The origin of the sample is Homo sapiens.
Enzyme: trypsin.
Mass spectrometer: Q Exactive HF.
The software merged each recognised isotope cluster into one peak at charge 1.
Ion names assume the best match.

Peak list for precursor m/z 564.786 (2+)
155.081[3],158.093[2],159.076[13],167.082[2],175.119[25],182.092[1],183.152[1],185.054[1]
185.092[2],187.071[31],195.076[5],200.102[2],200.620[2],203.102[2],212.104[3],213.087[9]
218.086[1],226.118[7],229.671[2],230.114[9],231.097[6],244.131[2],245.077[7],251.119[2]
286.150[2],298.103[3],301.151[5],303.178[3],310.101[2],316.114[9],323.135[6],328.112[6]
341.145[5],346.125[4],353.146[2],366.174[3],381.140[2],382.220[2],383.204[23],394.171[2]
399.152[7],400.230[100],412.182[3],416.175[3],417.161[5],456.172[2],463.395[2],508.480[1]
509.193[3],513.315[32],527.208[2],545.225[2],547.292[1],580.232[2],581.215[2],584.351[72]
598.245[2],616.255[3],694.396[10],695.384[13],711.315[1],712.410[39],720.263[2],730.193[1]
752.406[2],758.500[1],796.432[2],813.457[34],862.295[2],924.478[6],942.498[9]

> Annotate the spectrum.
175.119	y1 +R
303.178	y2 +Q
400.230	y3 +P
513.315	y4 +L
251.119	b5^2
616.255	b6 +D
158.093	y1-NH3
286.150	y2-NH3
382.220	y3-H2O
383.204	y3-NH3
598.245	b6-H2O
298.103	EAD-H2O internal
316.114	EAD internal

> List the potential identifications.
KEADGDLPQR [95%]

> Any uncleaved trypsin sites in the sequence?
The missed-cleavage count is 1, with no cut after K1.

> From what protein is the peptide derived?
Protein phosphatase 1 regulatory subunit 26 (PPP1R26, Q5T8A7), residues 382 to 391.